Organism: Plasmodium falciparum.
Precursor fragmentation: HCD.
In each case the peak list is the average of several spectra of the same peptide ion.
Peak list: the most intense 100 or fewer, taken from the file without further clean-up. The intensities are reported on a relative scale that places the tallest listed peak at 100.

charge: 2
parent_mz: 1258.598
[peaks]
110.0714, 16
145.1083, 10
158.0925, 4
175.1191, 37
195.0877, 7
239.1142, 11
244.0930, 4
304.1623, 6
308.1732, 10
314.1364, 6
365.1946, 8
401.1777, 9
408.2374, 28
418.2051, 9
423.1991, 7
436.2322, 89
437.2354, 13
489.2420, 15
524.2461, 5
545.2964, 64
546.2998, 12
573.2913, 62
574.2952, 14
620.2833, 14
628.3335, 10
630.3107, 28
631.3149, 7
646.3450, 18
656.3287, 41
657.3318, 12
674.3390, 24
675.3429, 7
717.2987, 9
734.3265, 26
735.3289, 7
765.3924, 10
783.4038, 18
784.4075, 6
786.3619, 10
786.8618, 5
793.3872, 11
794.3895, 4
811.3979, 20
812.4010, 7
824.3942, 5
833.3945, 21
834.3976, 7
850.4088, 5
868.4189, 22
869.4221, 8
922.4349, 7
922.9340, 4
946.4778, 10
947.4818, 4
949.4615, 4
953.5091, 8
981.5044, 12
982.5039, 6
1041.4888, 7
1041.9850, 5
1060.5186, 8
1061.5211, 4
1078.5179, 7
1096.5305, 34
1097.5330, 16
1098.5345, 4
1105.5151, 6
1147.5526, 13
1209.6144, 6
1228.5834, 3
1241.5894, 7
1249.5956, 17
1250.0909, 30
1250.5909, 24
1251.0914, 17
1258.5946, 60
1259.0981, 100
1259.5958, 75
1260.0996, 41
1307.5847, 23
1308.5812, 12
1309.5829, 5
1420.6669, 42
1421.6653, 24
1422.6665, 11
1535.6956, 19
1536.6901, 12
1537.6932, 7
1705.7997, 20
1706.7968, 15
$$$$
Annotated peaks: 1259.0981 is parent++ M+1, 436.2322 is b3+, 1259.5958 is parent++ M+2, 545.2964 is a4+, 573.2913 is b4+, 1258.5946 is parent++, 1420.6669 is y12+, 656.3287 is b5-H2O+, 1260.0996 is parent++ M+3, 175.1191 is y1+, 1096.5305 is b9+, 1250.0909 is parent-NH3++, 408.2374 is a3+, 734.3265 is y6+, 1250.5909 is parent-NH3++ M+1, 1421.6653 is y12+ M+1, 674.3390 is b5+, 1307.5847 is y11+, 868.4189 is b7+, 833.3945 is y7+, 811.3979 is b6+, 1705.7997 is y15+, 1535.6956 is y13+, 646.3450 is a5+, 783.4038 is a6+, 1249.5956 is parent-H2O++, 1251.0914 is parent-NH3++ M+2, 110.0714 is immonium H, 1097.5330 is b9+ M+1, 1706.7968 is y15+ M+1, 489.2420 is y4+, 574.2952 is b4+ M+1, 620.2833 is y5+, 1147.5526 is y10+, 437.2354 is b3+ M+1, 546.2998 is a4+ M+1, 657.3318 is b5-H2O+ M+1, 1536.6901 is y13+ M+1, 981.5044 is b8+, 1308.5812 is y11+ M+1, 239.1142 is internal-HT, 793.3872 is b6-H2O+, 1422.6665 is y12+ M+2, 946.4778 is y8+, 308.1732 is b1+, 145.1083 is whole tag, 401.1777 is y3-NH3+, 717.2987 is y6-NH3+, 418.2051 is y3+, 365.1946 is b2+, 953.5091 is a8+, 1060.5186 is y9+, 869.4221 is b7+ M+1, 735.3289 is y6+ M+1, 812.4010 is b6+ M+1, 195.0877 is internal-HG, 834.3976 is y7+ M+1, 675.3429 is b5+ M+1, 1078.5179 is b9-H2O+, 1537.6932 is y13+ M+2, 423.1991 is internal-HGID, 1041.4888 is b18-NH3++, 982.5039 is b8+ M+1, 1209.6144 is b10+, 304.1623 is y2+, 784.4075 is a6+ M+1, 1309.5829 is y11+ M+2, 850.4088 is b7-H2O+, 1041.9850 is b18-NH3++ M+1, 947.4818 is y8+ M+1, 1061.5211 is y9+ M+1, 1098.5345 is b9+ M+2, 158.0925 is y1-NH3+, 244.0930 is internal-NE, 794.3895 is b6-H2O+ M+1
Top hit: [iTRAQ4plex]-YGAHTHGIDIC[Carbamidomethyl]SNIVNMANER
Estimated probability: 0.99
Next best: none close
Monoisotopic mass: 2515.1818 Da | Bonds covered: 20 of 20 | Source protein: Phosphoethanolamine N-methyltransferase (PMT, Q8IDQ9)